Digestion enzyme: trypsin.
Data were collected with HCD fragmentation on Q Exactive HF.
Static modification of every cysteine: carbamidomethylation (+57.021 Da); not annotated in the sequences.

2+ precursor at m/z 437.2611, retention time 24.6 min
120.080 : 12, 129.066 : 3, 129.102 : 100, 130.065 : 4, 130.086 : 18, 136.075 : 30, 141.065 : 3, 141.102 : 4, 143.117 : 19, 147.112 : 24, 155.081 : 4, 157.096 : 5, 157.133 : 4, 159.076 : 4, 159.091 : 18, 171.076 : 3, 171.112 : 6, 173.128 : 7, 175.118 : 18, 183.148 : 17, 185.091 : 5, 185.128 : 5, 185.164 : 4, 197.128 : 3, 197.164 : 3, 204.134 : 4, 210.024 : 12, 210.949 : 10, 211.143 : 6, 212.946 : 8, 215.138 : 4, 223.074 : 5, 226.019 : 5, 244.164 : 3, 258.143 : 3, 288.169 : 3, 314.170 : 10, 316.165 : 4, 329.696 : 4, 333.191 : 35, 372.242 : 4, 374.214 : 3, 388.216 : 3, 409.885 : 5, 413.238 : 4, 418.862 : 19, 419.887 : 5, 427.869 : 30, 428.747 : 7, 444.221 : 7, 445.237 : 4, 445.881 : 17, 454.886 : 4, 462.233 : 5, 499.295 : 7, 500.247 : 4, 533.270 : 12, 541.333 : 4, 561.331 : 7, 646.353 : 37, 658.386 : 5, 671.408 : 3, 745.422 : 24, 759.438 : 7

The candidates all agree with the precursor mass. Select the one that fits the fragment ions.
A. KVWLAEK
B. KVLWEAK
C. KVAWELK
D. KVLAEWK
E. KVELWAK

D fits best.

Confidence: almost certain, 99%
Peak labels: 129.10 (y1-H2O), 130.09 (y1-NH3), 147.11 (y1), 159.09 (imm W), 211.14 (b2-NH3), 314.17 (int LAE), 316.17 (y2-NH3), 333.19 (y2), 413.24 (int VLAE), 428.75 (parent-NH3^2), 444.22 (y3-H2O), 462.23 (y3), 500.25 (int LAEW), 533.27 (y4), 541.33 (b5), 646.35 (y5), 745.42 (y6)